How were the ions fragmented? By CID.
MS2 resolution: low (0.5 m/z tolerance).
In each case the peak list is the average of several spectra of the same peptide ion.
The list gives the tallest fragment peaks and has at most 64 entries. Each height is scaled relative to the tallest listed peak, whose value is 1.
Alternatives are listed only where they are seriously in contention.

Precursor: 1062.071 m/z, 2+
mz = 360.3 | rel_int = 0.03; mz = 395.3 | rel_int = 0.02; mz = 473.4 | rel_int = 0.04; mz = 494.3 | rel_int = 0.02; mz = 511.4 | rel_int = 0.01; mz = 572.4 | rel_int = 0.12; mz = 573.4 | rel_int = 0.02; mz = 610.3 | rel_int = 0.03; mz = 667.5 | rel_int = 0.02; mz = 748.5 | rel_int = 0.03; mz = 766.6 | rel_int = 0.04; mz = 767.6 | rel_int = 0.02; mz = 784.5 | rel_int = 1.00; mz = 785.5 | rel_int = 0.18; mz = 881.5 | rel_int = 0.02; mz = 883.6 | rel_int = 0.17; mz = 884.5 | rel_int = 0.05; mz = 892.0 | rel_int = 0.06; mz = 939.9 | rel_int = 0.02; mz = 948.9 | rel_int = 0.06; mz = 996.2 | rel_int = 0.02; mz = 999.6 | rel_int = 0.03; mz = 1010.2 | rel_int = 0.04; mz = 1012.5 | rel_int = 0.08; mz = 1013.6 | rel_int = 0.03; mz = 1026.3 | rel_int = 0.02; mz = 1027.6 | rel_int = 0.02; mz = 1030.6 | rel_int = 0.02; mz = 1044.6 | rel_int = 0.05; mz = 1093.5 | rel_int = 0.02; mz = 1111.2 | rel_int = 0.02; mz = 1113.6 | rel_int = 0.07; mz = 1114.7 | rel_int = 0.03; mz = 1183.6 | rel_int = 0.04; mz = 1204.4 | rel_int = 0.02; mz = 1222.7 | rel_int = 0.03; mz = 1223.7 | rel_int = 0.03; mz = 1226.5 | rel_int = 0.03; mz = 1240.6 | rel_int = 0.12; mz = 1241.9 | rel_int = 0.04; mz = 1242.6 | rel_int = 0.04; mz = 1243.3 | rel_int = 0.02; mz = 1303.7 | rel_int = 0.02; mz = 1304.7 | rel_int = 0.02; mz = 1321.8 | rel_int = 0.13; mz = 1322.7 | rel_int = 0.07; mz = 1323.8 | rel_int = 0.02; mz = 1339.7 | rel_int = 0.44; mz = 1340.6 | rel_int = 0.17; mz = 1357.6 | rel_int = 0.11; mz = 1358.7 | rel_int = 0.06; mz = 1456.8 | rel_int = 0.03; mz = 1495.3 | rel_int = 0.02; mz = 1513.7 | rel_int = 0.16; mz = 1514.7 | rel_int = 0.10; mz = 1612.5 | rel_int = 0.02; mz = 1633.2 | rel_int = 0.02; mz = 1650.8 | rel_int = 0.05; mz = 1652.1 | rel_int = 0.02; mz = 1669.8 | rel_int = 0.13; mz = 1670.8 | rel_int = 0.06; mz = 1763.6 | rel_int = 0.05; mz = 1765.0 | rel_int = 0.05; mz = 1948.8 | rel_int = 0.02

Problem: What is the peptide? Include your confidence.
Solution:
#1 VQLIGVGVDETEVPDVINAR | 99%

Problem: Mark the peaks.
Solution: 360.3: y3 +NAR | 473.4: y4 +I | 572.4: y5 +V | 784.5: y7 +PD | 883.6: y8 +V | 1012.5: y9 +E | 1113.6: y10 +T | 1242.6: y11 +E | 1357.6: y12 +D | 1456.8: y13 +V | 1513.7: y14 +G | 1669.8: y16 +GV | 892.0: y17^2 +I | 610.3: b6 | 881.5: b9 +GVD | 1240.6: b12 +ETE | 1339.7: b13 +V | 1650.8: b16 +PDV | 1765.0: y17-H2O | 494.3: b5-NH3 | 748.5: b8-H2O | 1093.5: b11-H2O | 1222.7: b12-H2O | 1321.8: b13-H2O | 573.4: y5 iso1 | 785.5: y7 iso1 | 884.5: y8 iso1 | 1013.6: y9 iso1 | 1114.7: y10 iso1 | 1358.7: y12 iso1 | 1514.7: y14 iso1 | 1670.8: y16 iso1

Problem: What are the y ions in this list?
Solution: y3, y4, y5, y7, y8, y9, y10, y11, y12, y13, y14, y16 and y17.